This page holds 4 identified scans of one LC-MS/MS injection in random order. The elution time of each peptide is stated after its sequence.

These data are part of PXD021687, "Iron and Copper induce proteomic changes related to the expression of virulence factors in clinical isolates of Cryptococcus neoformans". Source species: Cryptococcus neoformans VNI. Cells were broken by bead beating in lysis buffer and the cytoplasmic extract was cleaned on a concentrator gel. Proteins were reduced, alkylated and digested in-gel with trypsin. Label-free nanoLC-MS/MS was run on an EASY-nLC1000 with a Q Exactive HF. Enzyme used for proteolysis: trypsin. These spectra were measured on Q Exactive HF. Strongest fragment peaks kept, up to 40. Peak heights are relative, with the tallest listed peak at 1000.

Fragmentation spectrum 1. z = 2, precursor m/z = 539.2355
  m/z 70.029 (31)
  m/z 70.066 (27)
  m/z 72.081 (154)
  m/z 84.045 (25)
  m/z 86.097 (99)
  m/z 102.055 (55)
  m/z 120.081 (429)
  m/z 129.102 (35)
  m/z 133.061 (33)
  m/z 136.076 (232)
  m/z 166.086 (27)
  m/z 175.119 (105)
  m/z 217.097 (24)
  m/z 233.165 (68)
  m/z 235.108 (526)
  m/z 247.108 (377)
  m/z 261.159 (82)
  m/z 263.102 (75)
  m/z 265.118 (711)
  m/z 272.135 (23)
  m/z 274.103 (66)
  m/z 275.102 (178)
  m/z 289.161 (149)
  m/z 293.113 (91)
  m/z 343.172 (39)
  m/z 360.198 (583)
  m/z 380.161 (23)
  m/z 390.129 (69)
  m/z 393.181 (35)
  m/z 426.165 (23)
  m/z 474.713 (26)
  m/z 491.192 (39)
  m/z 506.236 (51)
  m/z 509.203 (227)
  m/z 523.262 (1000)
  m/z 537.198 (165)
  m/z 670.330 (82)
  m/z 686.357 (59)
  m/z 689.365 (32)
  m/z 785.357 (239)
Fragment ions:
* 175.119 = y1
* 289.161 = y2
* 360.198 = y3
* 523.262 = y4
* 670.330 = y5
* 785.357 = y6
* 393.181 = y6++
* 474.713 = y7++
* 293.113 = b2
* 272.135 = y2-NH3
* 343.172 = y3-NH3
* 506.236 = y4-NH3
* 275.102 = b2-H2O
* 390.129 = b3-H2O
* 537.198 = b4-H2O
* 102.055 = a1
* 265.118 = a2
* 235.108 = internal YA
* 263.102 = internal DF
* 426.165 = internal YDF
* 84.045 = immonium E-H2O
* 120.081 = immonium F
* 136.076 = immonium Y
Interpretation: EYDFYANR
Confidence: confident
Retention time: 52.6 min

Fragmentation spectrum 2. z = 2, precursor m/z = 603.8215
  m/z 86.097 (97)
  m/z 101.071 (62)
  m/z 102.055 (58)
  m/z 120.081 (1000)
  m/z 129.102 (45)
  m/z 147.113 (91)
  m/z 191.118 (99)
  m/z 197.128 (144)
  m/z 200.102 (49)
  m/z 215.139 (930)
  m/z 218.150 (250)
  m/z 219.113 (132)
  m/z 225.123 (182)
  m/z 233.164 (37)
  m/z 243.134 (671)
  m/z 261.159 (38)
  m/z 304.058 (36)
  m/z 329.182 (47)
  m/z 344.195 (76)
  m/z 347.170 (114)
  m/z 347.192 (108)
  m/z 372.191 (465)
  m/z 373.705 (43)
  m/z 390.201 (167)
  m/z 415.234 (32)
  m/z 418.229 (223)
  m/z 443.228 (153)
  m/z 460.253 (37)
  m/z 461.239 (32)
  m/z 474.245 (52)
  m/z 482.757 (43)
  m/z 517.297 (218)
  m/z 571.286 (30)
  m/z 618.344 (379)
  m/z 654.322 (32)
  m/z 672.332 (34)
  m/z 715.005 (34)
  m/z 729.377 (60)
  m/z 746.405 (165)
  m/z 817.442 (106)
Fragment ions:
* 147.113 = y1
* 218.150 = y2
* 347.192 = y3
* 418.229 = y4
* 517.297 = y5
* 618.344 = y6
* 746.405 = y7
* 373.705 = y7++
* 817.442 = y8
* 482.757 = y9++
* 243.134 = b2
* 390.201 = b3
* 461.239 = b4
* 129.102 = y1-H2O
* 329.182 = y3-H2O
* 729.377 = y7-NH3
* 474.245 = y9-NH3++
* 225.123 = b2-H2O
* 372.191 = b3-H2O
* 443.228 = b4-H2O
* 571.286 = b5-H2O
* 672.332 = b6-H2O
* 102.055 = a1
* 215.139 = a2
* 191.118 = internal FA-CO
* 200.102 = internal AQ
* 219.113 = internal FA
* 233.164 = internal LF-CO
* 261.159 = internal LF
* 347.170 = internal FAQ
* 460.253 = internal LFAQ
* 86.097 = immonium L/I
* 101.071 = immonium Q
* 120.081 = immonium F
Interpretation: ELFAQTVAEAK
Confidence: confident
Retention time: 65.1 min

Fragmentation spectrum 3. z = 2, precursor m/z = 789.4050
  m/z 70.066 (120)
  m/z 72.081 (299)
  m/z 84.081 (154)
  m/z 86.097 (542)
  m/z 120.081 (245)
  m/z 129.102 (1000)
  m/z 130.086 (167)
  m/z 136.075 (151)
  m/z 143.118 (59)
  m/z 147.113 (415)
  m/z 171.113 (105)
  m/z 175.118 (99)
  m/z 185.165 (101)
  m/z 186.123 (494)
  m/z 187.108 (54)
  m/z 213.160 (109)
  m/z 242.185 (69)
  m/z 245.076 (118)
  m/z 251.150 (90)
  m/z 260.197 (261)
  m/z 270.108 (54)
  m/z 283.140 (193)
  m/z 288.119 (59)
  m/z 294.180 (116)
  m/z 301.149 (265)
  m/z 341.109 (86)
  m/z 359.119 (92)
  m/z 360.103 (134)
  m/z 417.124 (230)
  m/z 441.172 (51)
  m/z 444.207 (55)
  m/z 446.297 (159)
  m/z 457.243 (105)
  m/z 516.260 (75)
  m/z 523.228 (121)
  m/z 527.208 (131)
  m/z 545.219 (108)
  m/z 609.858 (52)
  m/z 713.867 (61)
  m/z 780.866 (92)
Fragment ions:
* 147.113 = y1
* 260.197 = y2
* 446.297 = y4
* 609.858 = y11++
* 245.076 = b2
* 360.103 = b3
* 417.124 = b4
* 545.219 = b5
* 129.102 = y1-H2O
* 130.086 = y1-NH3
* 242.185 = y2-H2O
* 527.208 = b5-H2O
* 185.165 = internal VL-CO
* 186.123 = internal GK
* 187.108 = internal SV
* 213.160 = internal VL
* 301.149 = internal DGK
* 70.066 = immonium P
* 72.081 = immonium V
* 84.081 = immonium K-NH3
* 86.097 = immonium L/I
* 136.075 = immonium Y
Interpretation: DEDGKPYVLDSVLK
Confidence: confident
Retention time: 80.5 min

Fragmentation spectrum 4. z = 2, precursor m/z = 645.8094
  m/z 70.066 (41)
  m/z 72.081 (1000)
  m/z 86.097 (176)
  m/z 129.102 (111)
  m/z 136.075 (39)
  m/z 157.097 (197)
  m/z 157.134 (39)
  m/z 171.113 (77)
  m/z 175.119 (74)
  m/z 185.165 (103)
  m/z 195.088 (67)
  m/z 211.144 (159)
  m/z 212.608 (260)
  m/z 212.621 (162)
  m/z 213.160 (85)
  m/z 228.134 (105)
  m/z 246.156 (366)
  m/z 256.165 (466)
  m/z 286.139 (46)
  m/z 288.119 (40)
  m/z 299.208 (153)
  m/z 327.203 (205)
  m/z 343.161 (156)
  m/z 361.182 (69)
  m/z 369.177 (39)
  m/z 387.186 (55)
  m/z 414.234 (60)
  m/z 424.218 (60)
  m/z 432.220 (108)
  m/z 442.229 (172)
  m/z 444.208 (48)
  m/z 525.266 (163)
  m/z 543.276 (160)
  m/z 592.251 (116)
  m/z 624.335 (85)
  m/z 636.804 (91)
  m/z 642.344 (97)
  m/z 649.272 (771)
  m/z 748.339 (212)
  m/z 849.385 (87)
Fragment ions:
* 175.119 = y1
* 246.156 = y2
* 361.182 = y3
* 432.220 = y4
* 592.251 = y5
* 649.272 = y6
* 748.339 = y7
* 849.385 = y8
* 157.097 = b2
* 256.165 = b3
* 327.203 = b4
* 442.229 = b5
* 543.276 = b6
* 642.344 = b7
* 424.218 = b5-H2O
* 525.266 = b6-H2O
* 624.335 = b7-H2O
* 129.102 = a2
* 299.208 = a4
* 414.234 = a5
* 636.804 = prec-H2O++
* 171.113 = internal VA
* 228.134 = internal GVA
* 286.139 = internal VAD
* 288.119 = internal ADT
* 343.161 = internal GVAD
* 387.186 = internal VADT
* 72.081 = immonium V
Interpretation: VGVADTVGC[Carbamidomethyl]ADAR
Confidence: confident
Retention time: 44.8 min